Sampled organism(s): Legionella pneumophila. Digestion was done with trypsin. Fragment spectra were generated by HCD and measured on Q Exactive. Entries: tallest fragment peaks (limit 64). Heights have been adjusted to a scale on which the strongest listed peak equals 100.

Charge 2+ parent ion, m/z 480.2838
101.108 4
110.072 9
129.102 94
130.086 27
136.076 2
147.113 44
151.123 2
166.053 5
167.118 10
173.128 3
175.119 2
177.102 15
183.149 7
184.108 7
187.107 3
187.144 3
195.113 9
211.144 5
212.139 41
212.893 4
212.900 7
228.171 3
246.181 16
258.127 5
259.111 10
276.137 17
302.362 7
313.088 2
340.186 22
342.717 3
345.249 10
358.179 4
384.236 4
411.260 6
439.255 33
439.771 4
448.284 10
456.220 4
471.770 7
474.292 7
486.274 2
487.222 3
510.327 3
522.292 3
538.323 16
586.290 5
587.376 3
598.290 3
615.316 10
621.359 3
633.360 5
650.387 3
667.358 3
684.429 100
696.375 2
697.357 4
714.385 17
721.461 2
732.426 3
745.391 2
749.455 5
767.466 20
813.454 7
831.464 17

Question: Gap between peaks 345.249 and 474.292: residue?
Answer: The peaks are 129.043 apart, matching glutamate (E) with residue mass 129.043.

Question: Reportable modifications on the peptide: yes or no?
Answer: Yes, modified as follows: oxidation on M2.

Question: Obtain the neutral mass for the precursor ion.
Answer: Subtract 1.00728 from the m/z and multiply the result by 2: 958.553 Da.

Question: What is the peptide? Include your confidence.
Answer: KM[+15.9949]PIEVVK
Match confidence: very strong

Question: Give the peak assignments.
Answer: 101.108 -> a1; 129.102 -> y1-H2O; 130.086 -> y1-NH3; 147.113 -> y1; 183.149 -> int PI-CO; 211.144 -> int PI; 212.139 -> b2-CH4SO; 228.171 -> y2-H2O; 246.181 -> y2; 258.127 -> b2-H2O; 259.111 -> b2-NH3; 276.137 -> b2; 340.186 -> int PIE; 342.717 -> y6^2; 345.249 -> y3; 358.179 -> int M[+15.9949]PI; 439.255 -> int PIEV; 448.284 -> precursor-CH4SO^2; 471.770 -> precursor-NH3^2; 474.292 -> y4; 486.274 -> b4; 487.222 -> int M[+15.9949]PIE; 538.323 -> int PIEVV; 587.376 -> y5; 598.290 -> b5-NH3; 615.316 -> b5; 650.387 -> b6-CH4SO; 684.429 -> y6; 696.375 -> b6-H2O; 697.357 -> b6-NH3; 714.385 -> b6; 749.455 -> b7-CH4SO; 767.466 -> y7-CH4SO; 813.454 -> b7; 831.464 -> y7

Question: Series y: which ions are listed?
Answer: y1, y2, y3, y4, y5, y6 and y7.

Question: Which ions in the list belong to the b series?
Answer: b2, b4, b5, b6 and b7.

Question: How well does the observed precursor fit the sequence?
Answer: Since the calculated m/z is 480.2833, the error works out to +0.9 ppm.